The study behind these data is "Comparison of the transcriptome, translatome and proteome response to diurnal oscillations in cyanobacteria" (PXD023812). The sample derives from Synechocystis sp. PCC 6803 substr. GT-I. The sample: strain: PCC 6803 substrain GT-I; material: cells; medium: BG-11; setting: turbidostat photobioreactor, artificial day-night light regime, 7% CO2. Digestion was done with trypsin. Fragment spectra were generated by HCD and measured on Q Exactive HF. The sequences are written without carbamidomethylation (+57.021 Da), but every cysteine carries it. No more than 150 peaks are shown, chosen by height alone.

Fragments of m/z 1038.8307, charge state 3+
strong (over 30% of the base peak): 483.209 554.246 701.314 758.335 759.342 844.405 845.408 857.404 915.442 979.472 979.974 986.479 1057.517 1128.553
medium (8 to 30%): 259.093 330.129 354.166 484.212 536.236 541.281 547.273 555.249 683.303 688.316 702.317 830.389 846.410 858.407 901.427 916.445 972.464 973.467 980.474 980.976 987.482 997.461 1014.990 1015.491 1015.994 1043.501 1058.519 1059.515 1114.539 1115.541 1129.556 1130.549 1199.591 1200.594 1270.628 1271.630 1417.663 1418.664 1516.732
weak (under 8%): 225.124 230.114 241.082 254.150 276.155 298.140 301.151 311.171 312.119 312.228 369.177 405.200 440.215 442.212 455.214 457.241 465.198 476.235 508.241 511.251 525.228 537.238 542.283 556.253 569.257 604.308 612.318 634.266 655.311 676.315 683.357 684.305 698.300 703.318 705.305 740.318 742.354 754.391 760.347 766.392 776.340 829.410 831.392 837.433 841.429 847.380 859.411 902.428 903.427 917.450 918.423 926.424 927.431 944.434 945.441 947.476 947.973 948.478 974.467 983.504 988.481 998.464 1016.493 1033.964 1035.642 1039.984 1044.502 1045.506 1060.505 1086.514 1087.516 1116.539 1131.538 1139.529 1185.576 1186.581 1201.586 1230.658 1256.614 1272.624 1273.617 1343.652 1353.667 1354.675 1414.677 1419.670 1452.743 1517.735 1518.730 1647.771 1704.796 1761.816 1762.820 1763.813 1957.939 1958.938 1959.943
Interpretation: (pyro)-QIEEAFGVSAAAPVGGMVM(ox)AAAAAAPAEAAEEK
P(correct): 99%
Runners-up: nothing close
Modifications: cyclisation to pyroglutamate on the N-terminus and oxidation on M19; Molecular formula: C134H212N34O47S2; Monoisotopic mass: 3113.4686 Da; Precursor error: +0.6 ppm; Explained intensity: 84%; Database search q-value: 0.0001; Protein: Large ribosomal subunit protein bL12 (rplL, P23349); Organism: Synechocystis sp.; Neutral mass: 3113.470 Da
Peak assignments:
- 554.246: b5
- 844.405: y8
- 758.335: b7
- 483.209: b4
- 915.442: y9
- 986.479: y10
- 979.472: y21^2
- 1057.517: y11
- 701.314: b6
- 1128.553: y12
- 857.404: b8
- 979.974: y21^2 isotope
- 845.408: y8 isotope
- 759.342: b7 isotope
- 1199.591: y13
- 555.249: b5 isotope
- 916.445: a9
- 980.474: y21^2 2nd isotope
- 1129.556: y12 isotope
- 1058.519: a11
- 536.236: b5-H2O
- 987.482: y10 isotope
- 1270.628: y14
- 259.093: internal EE
- 1015.491: y22^2 isotope
- 1417.663: y15
- 858.407: b8 isotope
- 330.129: internal EEA
- 354.166: b3
- 1014.990: y22^2
- 702.317: b6 isotope
- 1200.594: y13 isotope
- 484.212: b4 isotope
- 1271.630: y14 isotope
- 683.303: b6-H2O
- 541.281: internal PVGGMV
- 547.273: y5
- 1418.664: y15 isotope
- 997.461: b10-H2O
- 980.976: y21^2 3rd isotope
- 1015.994: y22^2 2nd isotope
- 1516.732: y16
- 1059.515: a11 isotope
- 846.410: y8 2nd isotope
- 1761.816: y19
- 1958.938: y21 isotope
- 760.347: b7 2nd isotope
- 1957.939: y21
- 442.212: internal PVGGM
- 1353.667: b14
- 944.434: b9
- 312.119: internal EEA-H2O
- 1762.820: y19 isotope
- 926.424: b9-H2O
- 988.481: y10 2nd isotope
- 476.235: y4
- 1517.735: y16 isotope
- 1086.514: b11
- 947.476: y21-CH4SO^2
- 1272.624: y14 2nd isotope
- 276.155: y2
- 537.238: b5-H2O isotope
- 947.973: y21-CH4SO^2 isotope
- 917.450: a9 isotope
- 405.200: y3
- 369.177: internal APAE
- 1419.670: y15 2nd isotope
- 569.257: internal PAEAAE
- 311.171: internal AAAP
- 998.464: b10-H2O isotope
- 230.114: internal SAA
- 1959.943: y21 2nd isotope
- 241.082: internal EE-H2O
- 1354.675: b14 isotope
- 829.410: a8
- 676.315: y6
- 1704.796: y18
- 556.253: b5 2nd isotope
- 684.305: b6-H2O isotope
- 945.441: b9 isotope
- 440.215: internal PAEAA
- 1016.493: y22^2 3rd isotope
- 465.198: b4-H2O
- 927.431: b9-H2O isotope
- 1763.813: y19 2nd isotope
- 225.124: b2
- 301.151: internal SAAA
- 859.411: b8 2nd isotope
- 455.214: a4
- 1087.516: b11 isotope
- 298.140: internal PAE
- 948.478: y21-CH4SO^2 2nd isotope
- 703.318: b6 2nd isotope
- 1518.730: y16 2nd isotope
- 542.283: internal PVGGMV isotope
- 1273.617: y14 3rd isotope
- 1139.529: b12-H2O
- 254.150: internal PVG
- 740.318: b7-H2O
- 1647.771: y17